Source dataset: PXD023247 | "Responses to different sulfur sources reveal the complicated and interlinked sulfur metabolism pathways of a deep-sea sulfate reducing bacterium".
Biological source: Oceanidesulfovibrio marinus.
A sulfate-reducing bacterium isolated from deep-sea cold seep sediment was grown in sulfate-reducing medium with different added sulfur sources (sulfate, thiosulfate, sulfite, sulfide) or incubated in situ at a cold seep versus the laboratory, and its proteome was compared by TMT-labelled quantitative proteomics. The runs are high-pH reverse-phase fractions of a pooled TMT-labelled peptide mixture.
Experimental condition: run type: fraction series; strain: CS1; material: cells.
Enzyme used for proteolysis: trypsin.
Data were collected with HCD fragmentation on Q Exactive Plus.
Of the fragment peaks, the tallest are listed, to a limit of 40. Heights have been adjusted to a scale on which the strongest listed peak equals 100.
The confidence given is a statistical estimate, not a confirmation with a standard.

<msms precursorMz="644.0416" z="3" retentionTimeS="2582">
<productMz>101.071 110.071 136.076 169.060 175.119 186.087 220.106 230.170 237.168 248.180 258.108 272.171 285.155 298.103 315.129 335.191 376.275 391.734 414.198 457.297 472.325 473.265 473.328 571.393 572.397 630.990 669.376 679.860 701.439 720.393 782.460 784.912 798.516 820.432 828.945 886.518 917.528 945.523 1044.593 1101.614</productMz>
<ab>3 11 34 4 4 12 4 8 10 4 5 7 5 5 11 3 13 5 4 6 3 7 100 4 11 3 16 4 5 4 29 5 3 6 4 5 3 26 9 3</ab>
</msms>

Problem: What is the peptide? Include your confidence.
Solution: (tmt)-LNPDLYVGQEVPK(tmt)
Chance of being right: 0.99
Other contenders: none close

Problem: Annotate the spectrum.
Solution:
* 101.071 = imm Q
* 136.076 = imm Y
* 186.087 = internal GQ
* 230.170 = intact tag
* 237.168 = y2^2
* 258.108 = internal QE
* 285.155 = internal VGQ
* 315.129 = internal GQE
* 376.275 = y1
* 414.198 = internal VGQE
* 457.297 = b2
* 473.328 = y2
* 572.397 = y3
* 669.376 = b4
* 701.439 = y4
* 782.460 = b5
* 886.518 = y6
* 917.528 = a6
* 945.523 = b6
* 1044.593 = b7
* 1101.614 = b8

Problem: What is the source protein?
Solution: HlyD family efflux transporter periplasmic adaptor subunit (DQK91_13225, A0A6P1ZES9), residues 264 to 276.

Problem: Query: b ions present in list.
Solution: b2, b4, b5, b6, b7 and b8.

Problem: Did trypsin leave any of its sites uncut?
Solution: The peptide contains none.